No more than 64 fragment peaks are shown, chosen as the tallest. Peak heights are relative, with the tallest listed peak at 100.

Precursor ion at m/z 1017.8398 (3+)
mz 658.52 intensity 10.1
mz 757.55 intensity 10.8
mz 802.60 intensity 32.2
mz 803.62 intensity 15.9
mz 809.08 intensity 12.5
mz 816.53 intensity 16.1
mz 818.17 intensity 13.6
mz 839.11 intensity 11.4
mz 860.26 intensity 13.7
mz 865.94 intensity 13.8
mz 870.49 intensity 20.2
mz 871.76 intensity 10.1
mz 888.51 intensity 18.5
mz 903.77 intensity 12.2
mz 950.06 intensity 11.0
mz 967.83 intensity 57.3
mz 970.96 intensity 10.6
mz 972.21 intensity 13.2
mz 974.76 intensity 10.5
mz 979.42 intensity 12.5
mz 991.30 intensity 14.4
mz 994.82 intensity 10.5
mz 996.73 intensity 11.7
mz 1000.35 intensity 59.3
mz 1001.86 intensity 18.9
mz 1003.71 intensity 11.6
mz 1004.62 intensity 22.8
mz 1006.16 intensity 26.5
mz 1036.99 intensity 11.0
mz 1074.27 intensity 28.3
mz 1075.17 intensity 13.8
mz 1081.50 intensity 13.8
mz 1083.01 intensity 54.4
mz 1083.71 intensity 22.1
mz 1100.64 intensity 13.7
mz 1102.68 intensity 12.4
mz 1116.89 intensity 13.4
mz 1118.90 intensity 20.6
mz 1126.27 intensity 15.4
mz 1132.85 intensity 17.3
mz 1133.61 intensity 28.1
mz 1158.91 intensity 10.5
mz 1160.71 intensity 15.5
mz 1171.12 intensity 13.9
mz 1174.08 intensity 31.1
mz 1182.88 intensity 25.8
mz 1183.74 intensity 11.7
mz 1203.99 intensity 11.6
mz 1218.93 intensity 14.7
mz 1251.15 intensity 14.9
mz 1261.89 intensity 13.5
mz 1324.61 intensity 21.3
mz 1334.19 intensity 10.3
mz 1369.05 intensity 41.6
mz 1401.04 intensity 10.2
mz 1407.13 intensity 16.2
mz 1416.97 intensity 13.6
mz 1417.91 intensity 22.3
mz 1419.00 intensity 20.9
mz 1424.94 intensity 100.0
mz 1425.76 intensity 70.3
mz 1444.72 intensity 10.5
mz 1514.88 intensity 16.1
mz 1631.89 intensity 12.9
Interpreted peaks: 658.52 = y_6, 802.60 = y_8, 903.77 = y_9, 1004.62 = y_10, 1132.85 = y_11, 1417.91 = y_14, 865.94 = y_17^2, 967.83 = y_19^2, 1083.01 = y_21^2, 1182.88 = y_23^2, 888.51 = b_9, 818.17 = b_16^2, 1424.94 = b_28^2, 870.49 = b_9-H2O, 1100.64 = b_11-H2O, 757.55 = b_8-H2O or y_15-H2O^2, 803.62 = y_8+i, 1419.00 = y_14+i
Possible sequences: {"VATDETASITEGM(ox)VVNGDIQTTGSLDLIGK": "strong"}
PTMs: oxidation on M13
Calculated mass: 3050.4965 Da
Precursor mass error: +0.3 ppm
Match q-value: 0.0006
Neutral mass: 3050.498 Da

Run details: Enzyme used for proteolysis: trypsin. Fragmentation: CID. Fragment masses are of low resolution, good to about 0.5 m/z.